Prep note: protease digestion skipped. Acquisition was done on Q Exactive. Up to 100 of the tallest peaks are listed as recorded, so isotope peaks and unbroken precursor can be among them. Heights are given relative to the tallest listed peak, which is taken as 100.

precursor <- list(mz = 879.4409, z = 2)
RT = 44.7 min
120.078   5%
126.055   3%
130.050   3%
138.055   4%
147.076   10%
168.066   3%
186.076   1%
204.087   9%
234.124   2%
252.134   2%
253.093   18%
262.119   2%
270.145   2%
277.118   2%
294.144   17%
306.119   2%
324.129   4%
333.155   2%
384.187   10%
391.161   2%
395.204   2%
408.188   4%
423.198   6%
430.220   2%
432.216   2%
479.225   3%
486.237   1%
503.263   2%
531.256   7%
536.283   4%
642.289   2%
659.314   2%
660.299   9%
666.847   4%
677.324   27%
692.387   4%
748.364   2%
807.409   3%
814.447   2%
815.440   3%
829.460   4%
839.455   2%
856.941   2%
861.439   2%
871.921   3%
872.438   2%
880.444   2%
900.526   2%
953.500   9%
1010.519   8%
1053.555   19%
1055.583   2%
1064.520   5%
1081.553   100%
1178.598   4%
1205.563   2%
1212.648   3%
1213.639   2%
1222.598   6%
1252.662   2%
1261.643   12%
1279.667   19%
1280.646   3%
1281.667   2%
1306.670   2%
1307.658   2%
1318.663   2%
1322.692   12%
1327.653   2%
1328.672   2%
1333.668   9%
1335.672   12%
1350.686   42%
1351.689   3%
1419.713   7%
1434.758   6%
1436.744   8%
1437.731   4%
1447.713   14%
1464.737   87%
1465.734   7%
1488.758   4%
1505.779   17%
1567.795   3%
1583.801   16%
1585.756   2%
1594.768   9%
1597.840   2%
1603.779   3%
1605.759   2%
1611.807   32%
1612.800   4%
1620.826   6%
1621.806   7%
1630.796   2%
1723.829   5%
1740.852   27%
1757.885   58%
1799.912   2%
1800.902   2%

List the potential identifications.
HDAVLRFNGAPTANFQ
Estimated confidence: secure

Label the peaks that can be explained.
immonium F: 120.078
y1-17: 130.050
y1: 147.076
internal FN-28: 234.124
internal APT-18: 252.134
b2: 253.093
internal FN: 262.119
internal APT: 270.145
y2-17: 277.118
y2: 294.144
b3-18: 306.119
b3: 324.129
internal ANF: 333.155
internal PTAN: 384.187
y3-17: 391.161
a4: 395.204
y3: 408.188
b4: 423.198
y4: 479.225
internal PTANF: 531.256
b5: 536.283
y6-18: 659.314
y6-17: 660.299
b13-18^2+: 666.847
y6: 677.324
b6: 692.387
y7: 748.364
b7: 839.455
b8: 953.500
b9: 1010.519
a10: 1053.555
b10-17: 1064.520
b10: 1081.553
b11: 1178.598
y11-17: 1205.563
y11: 1222.598
b12-18: 1261.643
b12: 1279.667
y12-17: 1318.663
a13: 1322.692
b13-17: 1333.668
y12: 1335.672
b13: 1350.686
b13 M+1: 1351.689
y13: 1434.758
a14: 1436.744
b14-17: 1447.713
b14: 1464.737
b14 M+1: 1465.734
y14-17: 1488.758
y14: 1505.779
a15: 1583.801
b15-17: 1594.768
y15-17: 1603.779
b15: 1611.807
b15 M+1: 1612.800
y15: 1620.826

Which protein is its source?
Beta-galactoside alpha-2,6-sialyltransferase 1 (ST6GAL1, P15907), residues 205 to 220.

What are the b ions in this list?
b2, b3, b4, b5, b6, b7, b8, b9, b10, b11, b12, b13, b14 and b15.

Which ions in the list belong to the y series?
y1, y2, y3, y4, y6, y7, y11, y12, y13, y14 and y15.

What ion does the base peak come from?
The ion b10 accounts for m/z 1081.553: the first 10 residues (HDAVLRFNGA), charge 1+.